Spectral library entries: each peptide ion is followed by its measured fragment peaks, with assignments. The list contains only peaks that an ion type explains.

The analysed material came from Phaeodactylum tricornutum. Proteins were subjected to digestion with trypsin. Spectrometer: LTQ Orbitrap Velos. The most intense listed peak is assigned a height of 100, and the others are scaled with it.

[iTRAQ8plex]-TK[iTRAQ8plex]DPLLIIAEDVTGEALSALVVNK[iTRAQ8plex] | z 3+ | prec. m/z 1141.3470
909.539 / 100% b11^2; 695.444 / 84% b7^2; 638.903 / 58% b6^2; 953.576 / 49% b3; 751.986 / 45% b8^2
1102.627 / 40% b15^2; 664.428 / 39% y3; 1034.645 / 38% y7; 959.070 / 36% b12^2; 763.492 / 34% y4
787.506 / 33% b9^2; 565.357 / 31% y2; 1147.730 / 27% y8; 1138.147 / 27% b16^2; 1404.832 / 26% y11
1218.759 / 25% y9; 852.027 / 24% b10^2; 477.290 / 24% b3^2; 1009.596 / 23% b13^2; 876.577 / 21% y5
451.316 / 18% y1; 1194.688 / 15% b17^2; 947.611 / 14% y6; 1276.808 / 14% b6; 1264.707 / 13% b19-H2O^2
582.364 / 13% b5^2; 1389.868 / 13% b7; 1502.971 / 11% b8; 1238.195 / 9% b18^2; 1330.780 / 9% y10-NH3
1000.592 / 9% b13-H2O^2
Match probability: 99%

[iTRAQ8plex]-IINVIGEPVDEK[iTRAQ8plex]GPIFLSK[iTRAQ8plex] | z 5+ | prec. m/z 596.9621
538.347 / 100% y2; 645.421 / 93% b3; 744.490 / 72% b4; 646.720 / 71% y12^3; 451.316 / 45% y1
418.294 / 44% b1; 651.434 / 31% y3; 798.499 / 27% y4; 531.378 / 22% b2; 305.211 / 21% tag ion
708.742 / 20% y14^3; 1043.635 / 18% b7; 872.019 / 15% y10^2 isotope; 857.571 / 13% b5; 969.575 / 12% y12^2
871.517 / 11% y10^2; 746.434 / 11% y15^3; 187.071 / 11% internal GE
Match probability: 99%

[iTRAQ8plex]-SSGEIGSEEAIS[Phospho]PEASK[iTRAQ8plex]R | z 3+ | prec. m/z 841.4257
808.760 / 100% precursor-H3PO4^3; 496.293 / 26% y6^2; 665.337 / 11% b4; 1051.528 / 9% b8; 175.118 / 8% y1
1180.562 / 6% b9; 622.864 / 6% y9-H3PO4^2; 1251.597 / 6% b10; 991.585 / 6% y6; 383.246 / 6% y4^2
778.419 / 6% b5; 823.929 / 6% y13-H3PO4^2; 587.344 / 5% y8-H3PO4^2; 835.440 / 5% b6; 1173.685 / 5% y8-H3PO4
1433.707 / 5% b12-H3PO4; 392.242 / 5% b1; 1244.727 / 4% y9-H3PO4; 102.054 / 3% imm E
Match probability: 99%